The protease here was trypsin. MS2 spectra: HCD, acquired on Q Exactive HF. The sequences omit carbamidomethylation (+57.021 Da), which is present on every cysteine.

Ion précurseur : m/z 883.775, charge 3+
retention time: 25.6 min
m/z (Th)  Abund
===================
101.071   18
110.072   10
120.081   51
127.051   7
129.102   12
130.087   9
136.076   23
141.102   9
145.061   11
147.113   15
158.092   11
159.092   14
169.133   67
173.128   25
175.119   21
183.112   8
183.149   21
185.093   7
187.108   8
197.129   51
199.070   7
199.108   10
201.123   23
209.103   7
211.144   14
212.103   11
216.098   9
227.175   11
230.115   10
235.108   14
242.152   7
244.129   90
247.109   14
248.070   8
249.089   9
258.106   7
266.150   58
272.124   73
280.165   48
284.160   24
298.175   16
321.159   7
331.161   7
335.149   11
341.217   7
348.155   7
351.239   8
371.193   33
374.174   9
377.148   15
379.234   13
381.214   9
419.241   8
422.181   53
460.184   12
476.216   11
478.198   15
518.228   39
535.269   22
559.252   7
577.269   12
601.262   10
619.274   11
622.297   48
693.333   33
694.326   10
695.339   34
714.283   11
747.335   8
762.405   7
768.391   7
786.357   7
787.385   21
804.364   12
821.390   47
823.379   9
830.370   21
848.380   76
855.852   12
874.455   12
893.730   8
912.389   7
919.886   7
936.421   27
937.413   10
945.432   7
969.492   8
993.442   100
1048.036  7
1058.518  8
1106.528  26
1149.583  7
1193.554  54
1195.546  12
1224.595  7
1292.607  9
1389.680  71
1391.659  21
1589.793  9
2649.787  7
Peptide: SDAVM(ox)TQTPLSLPVSLGDQASISCR, probability 90%
Elemental formula: C109H185N31O41S2
Theoretical neutral mass: 2648.2786 Da
Share of listed intensity explained: 41%
Bond coverage: 14 of 24
Residues the ladder does not order: S1-L10, S11-L12
Identified fragments: 175.119 (y1 +R) | 335.149 (y2 +C) | 422.181 (y3 +S) | 535.269 (y4 +I) | 622.297 (y5 +S) | 693.333 (y6 +A) | 821.390 (y7 +Q) | 936.421 (y8 +D) | 993.442 (y9 +G) | 1106.528 (y10 +L) | 1193.554 (y11 +S) | 1292.607 (y12 +V) | 1389.680 (y13 +P) | 695.339 (y13^2) | 1589.793 (y15 +SL) | 158.092 (y1-17) | 804.364 (y7-17) | 786.357 (b8-64) | 266.150 (PVS-18 internal) | 280.165 (PLS-18 internal) | 284.160 (PVS internal) | 298.175 (PLS internal) | 331.161 (TQT internal) | 377.148 (M(ox)TQ internal) | 476.216 (VM(ox)TQ internal) | 478.198 (M(ox)TQT internal) | 101.071 (imm. Q)